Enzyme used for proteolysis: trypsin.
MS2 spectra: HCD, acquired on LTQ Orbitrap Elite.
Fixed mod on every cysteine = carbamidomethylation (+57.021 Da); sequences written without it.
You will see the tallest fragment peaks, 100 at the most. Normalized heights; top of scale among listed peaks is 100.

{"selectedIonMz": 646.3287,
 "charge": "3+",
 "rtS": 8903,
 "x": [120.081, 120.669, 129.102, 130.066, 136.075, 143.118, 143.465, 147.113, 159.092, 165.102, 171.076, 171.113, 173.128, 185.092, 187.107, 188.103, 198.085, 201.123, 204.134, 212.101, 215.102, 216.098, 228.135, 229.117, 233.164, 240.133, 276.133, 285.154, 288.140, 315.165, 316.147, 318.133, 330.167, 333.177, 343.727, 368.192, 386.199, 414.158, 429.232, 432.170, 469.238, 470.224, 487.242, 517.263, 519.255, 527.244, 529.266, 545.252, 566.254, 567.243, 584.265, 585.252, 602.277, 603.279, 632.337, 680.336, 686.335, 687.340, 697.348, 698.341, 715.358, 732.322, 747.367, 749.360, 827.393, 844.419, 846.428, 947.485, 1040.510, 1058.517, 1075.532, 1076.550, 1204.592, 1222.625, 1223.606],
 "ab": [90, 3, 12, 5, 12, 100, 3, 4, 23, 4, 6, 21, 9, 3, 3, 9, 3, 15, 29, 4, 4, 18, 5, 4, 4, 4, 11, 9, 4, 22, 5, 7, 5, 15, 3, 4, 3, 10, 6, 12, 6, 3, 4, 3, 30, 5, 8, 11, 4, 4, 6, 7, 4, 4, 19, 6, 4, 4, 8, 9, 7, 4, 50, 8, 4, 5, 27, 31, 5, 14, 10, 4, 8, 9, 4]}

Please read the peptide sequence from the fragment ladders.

Precursor (3+) at m/z 646.3287: neutral mass 1935.964 Da.

The y series is read from the C-terminus and starts from water plus a proton (19.018):
y1 147.113: +128.095 = K
y2 204.134: +57.021 = G
y3 333.177: +129.043 = E
y4 519.255: +186.078 = W
y5 632.337: +113.082 = L/I
y6 747.367: +115.030 = D
y7 846.428: +99.061 = V
y8 947.485: +101.057 = T
y9 1075.532: +128.047 = Q
From the end of the y ladder to the whole peptide (MH+): 861.44 = residues not identified by this step

b series, read from the N-terminus, beginning at a proton (1.007):
b2 171.113: +170.106 = a gap consistent with A + V, or G + L/I
b3 285.154: +114.041 = N
b4 386.199: +101.045 = T
b5 487.242: +101.043 = T
b6 602.277: +115.035 = D
b7 715.358: +113.081 = L/I

Given the precursor mass, the b ion at 715.358 and the y ion at 1075.532 break bonds that are 147.09 apart: F

Putting the steps together: [170.106 Da]NTTDLFQTVDLWEGK. This is not a full sequence. I and L are not distinguished.

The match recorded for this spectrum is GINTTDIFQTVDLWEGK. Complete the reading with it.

- GI: calculated 170.106, observed 170.106
Calculated mass 1935.958 Da; observed 1935.964 Da.

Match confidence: very strong
Assigned peaks:
y1	147.113
y2	204.134
y3	333.177
y4	519.255
y5	632.337
y6	747.367
y7	846.428
y8	947.485
y9	1075.532
y10	1222.625
b2	171.113
b3	285.154
b4	386.199
b5	487.242
b6	602.277
b7	715.358
y1-H2O	129.102
y2-NH3	187.107
y3-H2O	315.165
y3-NH3	316.147
y9-NH3	1058.517
y9-H2O²⁺	529.266
y10-H2O	1204.592
b4-H2O	368.192
b5-H2O	469.238
b5-NH3	470.224
b6-H2O	584.265
b6-NH3	585.252
b7-H2O	697.348
b7-NH3	698.341
b8-H2O	844.419
a2	143.118
internal TV-CO	173.128
internal NT-CO	188.103
internal NT-H2O	198.085
internal TV	201.123
internal VD	215.102
internal NT	216.098
internal IN	228.135
internal DI	229.117
internal FQ	276.133
internal TDI	330.167
internal TVDL	429.232
internal NTTD	432.170
imm F	120.081
imm W	159.092